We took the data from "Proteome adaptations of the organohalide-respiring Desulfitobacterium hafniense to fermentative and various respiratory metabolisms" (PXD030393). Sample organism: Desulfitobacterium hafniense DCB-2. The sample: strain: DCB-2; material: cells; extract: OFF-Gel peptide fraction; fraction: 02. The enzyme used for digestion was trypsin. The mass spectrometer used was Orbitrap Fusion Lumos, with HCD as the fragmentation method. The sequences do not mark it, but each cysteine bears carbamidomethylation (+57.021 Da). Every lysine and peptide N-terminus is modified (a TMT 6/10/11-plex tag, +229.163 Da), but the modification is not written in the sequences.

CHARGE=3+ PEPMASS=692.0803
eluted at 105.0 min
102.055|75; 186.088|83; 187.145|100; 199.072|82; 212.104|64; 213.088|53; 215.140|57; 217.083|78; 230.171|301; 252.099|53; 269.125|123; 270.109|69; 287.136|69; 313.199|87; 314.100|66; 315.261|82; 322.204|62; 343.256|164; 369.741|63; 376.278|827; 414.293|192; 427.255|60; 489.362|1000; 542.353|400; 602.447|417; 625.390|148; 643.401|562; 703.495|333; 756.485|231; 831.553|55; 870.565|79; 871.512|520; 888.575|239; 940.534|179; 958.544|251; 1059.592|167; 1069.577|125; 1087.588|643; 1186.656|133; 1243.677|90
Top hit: IAQTLDSEVGQTLIK
Assignment confidence: 99%
PTMs: only the fixed ones
Theoretical neutral mass: 2073.2087 Da
Precursor mass error: +5.0 ppm
Share of listed intensity explained: 93%
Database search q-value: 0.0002
Precursor neutral mass: 2073.219 Da
Residues whose order the peaks leave open: none
Ions assigned:
489.362 y2
376.278 y1
1087.588 b8
643.401 b4
871.512 b6
602.447 y3
542.353 b3
703.495 y4
230.171 cleaved tag
958.544 b7
888.575 y6
756.485 b5
414.293 b2
940.534 b7-H2O
1059.592 a8
343.256 b1
625.390 b4-H2O
1186.656 b9
1069.577 b8-H2O
269.125 int GQT-H2O
187.145 int TL-CO
1243.677 b10
186.088 int GQ
199.072 int SE-H2O
315.261 a1
870.565 y6-H2O
217.083 int SE
102.055 Imm-E
287.136 int GQT
215.140 int TL
831.553 y5